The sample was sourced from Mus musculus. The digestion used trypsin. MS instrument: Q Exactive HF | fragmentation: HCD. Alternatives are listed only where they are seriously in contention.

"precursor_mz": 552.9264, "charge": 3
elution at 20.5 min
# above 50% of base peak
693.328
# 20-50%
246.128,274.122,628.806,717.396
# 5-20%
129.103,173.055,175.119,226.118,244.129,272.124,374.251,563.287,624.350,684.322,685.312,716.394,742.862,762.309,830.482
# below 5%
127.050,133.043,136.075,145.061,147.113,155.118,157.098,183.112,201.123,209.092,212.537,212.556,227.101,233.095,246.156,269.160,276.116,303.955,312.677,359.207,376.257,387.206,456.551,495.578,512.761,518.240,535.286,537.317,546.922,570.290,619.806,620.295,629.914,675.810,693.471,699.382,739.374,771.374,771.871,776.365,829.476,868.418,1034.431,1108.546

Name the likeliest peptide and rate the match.
DGVEMTREDSYKAR (almost certain, 99%)

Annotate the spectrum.
129.10 = int. GV-CO; 136.08 = imm. Y; 145.06 = a(2); 157.10 = int. GV; 173.06 = b(2); 175.12 = y(1); 233.10 = int. MT; 244.13 = a(3); 246.16 = y(2); 269.16 = y(4)^2+; 272.12 = b(3); 312.68 = y(5)^2+; 374.25 = y(3); 495.58 = y(12)^3+; 512.76 = y(8)^2+; 518.24 = int. EMTR; 537.32 = y(4); 546.92 = prec-H2O^3+; 563.29 = y(9)^2+; 619.81 = y(10)-H2O^2+; 620.30 = y(10)-NH3^2+; 624.35 = y(5); 628.81 = y(10)^2+; 684.32 = y(11)-H2O^2+; 693.33 = y(11)^2+; 739.37 = y(6); 742.86 = y(12)^2+; 771.37 = y(13)^2+; 771.87 = y(13)^2+ 13C; 868.42 = y(7); 1108.55 = y(9)-NH3